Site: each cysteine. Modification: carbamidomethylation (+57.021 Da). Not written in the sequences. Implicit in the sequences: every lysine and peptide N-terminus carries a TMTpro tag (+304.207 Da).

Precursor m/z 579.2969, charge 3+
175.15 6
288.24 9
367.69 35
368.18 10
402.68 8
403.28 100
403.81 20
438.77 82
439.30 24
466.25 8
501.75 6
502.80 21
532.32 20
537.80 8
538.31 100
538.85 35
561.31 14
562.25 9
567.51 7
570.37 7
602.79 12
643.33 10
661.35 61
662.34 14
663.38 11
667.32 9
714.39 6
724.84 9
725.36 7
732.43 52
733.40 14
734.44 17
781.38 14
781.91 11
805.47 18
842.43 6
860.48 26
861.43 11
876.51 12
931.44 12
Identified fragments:
  175.15 y1 +R
  288.24 y2 +L
  403.28 y3 +D
  532.32 y4 +E
  661.35 y5 +E
  732.43 y6 +A
  860.48 y7 +Q
  931.44 y8 +A
  466.25 y8(2+)
  501.75 y9(2+) +A
  734.44 b5
  805.47 b6 +A
  876.51 b7 +A
  438.77 b7(2+)
  502.80 b8(2+) +Q
  538.31 b9(2+) +A
  602.79 b10(2+) +E
  667.32 b11(2+) +E
  724.84 b12(2+) +D
  781.38 b13(2+) +L
  643.33 y5-H2O
  714.39 y6-H2O
  842.43 y7-H2O
  662.34 y5+i
  733.40 y6+i
  861.43 y7+i
Likeliest peptide: SAEAAAAQAEEDLR (secure, 99%)
Elemental formula: C65[13C]7H119N19[15N]2O28 | Precursor mass error: -1.2 ppm | Bonds covered: 9 of 13 | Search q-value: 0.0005 | Organism: Homo sapiens | Neutral mass: 1734.869 Da

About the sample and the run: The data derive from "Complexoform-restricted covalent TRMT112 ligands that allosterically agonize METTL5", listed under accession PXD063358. Species: Homo sapiens. The sample: strain: Ramos; material: cells; extract: streptavidin enrichment of probe-labelled proteins (protein-directed ABPP); method: TMT multiplex, MS3, Orbitrap; multiplexed conditions: DMSO or competitors FWG-1A, FWG-1B, FWG-2A, FWG-2B (50 µM, 3 h) followed by alkyne probes FWG-3A, FWG-3B, FWG-4A, FWG-4B (10 µM, 1 h); fraction: 02. Proteolysis: trypsin. The experiment used CID for fragmentation. Low-resolution MS/MS; allow 0.5 m/z on fragment masses.